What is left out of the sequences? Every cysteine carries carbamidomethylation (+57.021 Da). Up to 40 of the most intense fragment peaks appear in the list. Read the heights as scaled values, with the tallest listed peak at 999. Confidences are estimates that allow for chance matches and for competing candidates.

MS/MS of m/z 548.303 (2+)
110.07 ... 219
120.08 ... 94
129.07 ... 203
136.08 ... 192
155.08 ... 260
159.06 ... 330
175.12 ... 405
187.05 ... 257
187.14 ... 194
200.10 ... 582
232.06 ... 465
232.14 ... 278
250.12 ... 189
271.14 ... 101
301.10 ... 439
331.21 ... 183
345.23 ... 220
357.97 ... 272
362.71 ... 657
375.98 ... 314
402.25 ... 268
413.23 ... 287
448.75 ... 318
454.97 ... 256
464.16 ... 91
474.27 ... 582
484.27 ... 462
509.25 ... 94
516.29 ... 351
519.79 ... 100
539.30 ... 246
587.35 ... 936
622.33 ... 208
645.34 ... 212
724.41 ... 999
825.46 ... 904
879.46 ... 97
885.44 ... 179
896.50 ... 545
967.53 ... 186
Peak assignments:
ion	m/z
H immonium	110.07
b2	129.07
y1	175.12
b3	200.10
b4	271.14
y3	345.23
y6²⁺	362.71
y7²⁺	413.23
y8²⁺	448.75
y4	474.27
y9²⁺	484.27
b6	509.25
y10²⁺	519.79
prec-H2O²⁺	539.30
y5	587.35
b7	622.33
y6	724.41
y7	825.46
y8-NH3	879.46
y8	896.50
y9	967.53
Interpretation: GAAATHLEVAR
Confidence: 0.99
Also possible: none found
Formula: C46H78N16O15; Monoisotopic mass: 1094.5833 Da; Organism: Homo sapiens

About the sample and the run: The sample analysed here came from Homo sapiens. The data were collected using HCD fragmentation.